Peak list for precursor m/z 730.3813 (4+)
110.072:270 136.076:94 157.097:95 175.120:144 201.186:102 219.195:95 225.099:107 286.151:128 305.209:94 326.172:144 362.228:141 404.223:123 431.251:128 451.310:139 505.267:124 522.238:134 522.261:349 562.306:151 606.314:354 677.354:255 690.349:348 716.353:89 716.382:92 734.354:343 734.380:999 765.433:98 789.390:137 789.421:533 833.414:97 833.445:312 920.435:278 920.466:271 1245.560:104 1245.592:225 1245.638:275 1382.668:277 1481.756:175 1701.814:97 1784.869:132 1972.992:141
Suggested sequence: [+304.2054]-GC[+57.0215]PAVMPIDHVYGTLGIVGATTTQR
ID confidence: very strong
Mods: an iTRAQ 8-plex tag on the N-terminus and carbamidomethylation on C2 | Molecular formula: C120[13C]7H208N35[15N]O38S2 | Calculated mass: 2917.5097 Da | Precursor error: -4.7 ppm | Matched intensity: 71% | Backbone bonds with an ion: 17 of 24 | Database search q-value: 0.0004 | From protein: Periostin (POSTN, A0ABI7ZPA9) | Protein positions: 91-115
Ion assignments:
- 175.12: y1
- 404.22: y3
- 505.27: y4
- 606.31: y5
- 677.35: y6
- 734.38: y7
- 833.45: y8
- 362.23: b1
- 522.26: b2
- 690.35: b4
- 789.42: b5
- 920.47: b6
- 1245.64: b9
- 1382.67: b10
- 1481.76: b11
- 1701.81: b13
- 1972.99: b16
- 286.15: y2-NH3
- 716.38: y7-H2O
- 1784.87: b14-H2O
- 157.10: internal-VG
- 110.07: immonium H
- 136.08: immonium Y
- 305.21: cleaved tag

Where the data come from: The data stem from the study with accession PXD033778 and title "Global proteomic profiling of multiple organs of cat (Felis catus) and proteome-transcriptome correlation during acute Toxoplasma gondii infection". The sample material stems from Felis catus. The digestion used trypsin. Recorded on TripleTOF 5600.